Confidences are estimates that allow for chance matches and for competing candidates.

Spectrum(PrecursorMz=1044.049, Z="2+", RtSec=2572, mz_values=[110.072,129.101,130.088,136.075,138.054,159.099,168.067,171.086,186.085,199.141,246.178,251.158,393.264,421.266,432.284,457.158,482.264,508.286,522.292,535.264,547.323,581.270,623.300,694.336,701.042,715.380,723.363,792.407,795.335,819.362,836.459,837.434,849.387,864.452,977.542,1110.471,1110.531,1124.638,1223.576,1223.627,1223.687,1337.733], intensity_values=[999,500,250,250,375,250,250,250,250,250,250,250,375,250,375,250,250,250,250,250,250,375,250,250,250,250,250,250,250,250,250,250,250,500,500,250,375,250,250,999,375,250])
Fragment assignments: 110.072: immonium H, 129.101: y1-H2O, 130.088: y1-NH3, 246.178: y2, 432.284: y4, 508.286: b5, 792.407: y8, 836.459: a8, 864.452: b8, 977.542: b9, 1110.531: y11, 1223.627: y12
ID: GLLHSDQILFNGGSTDSVVK
Confidence in the match: 0.90
Modified residues: none
Elemental formula: C91H147N25O31
Monoisotopic mass: 2086.0695 Da
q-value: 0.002
Observed mass: 2086.083 Da

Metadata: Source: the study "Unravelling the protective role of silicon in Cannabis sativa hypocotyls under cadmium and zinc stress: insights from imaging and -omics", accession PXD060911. organism=Cannabis sativa. Recorded for this sample: material: hypocotyl; treatment: cadmium + silicon. Proteolytic enzyme: trypsin. Fragmentation was carried out by CID, with TripleTOF 6600 as the instrument.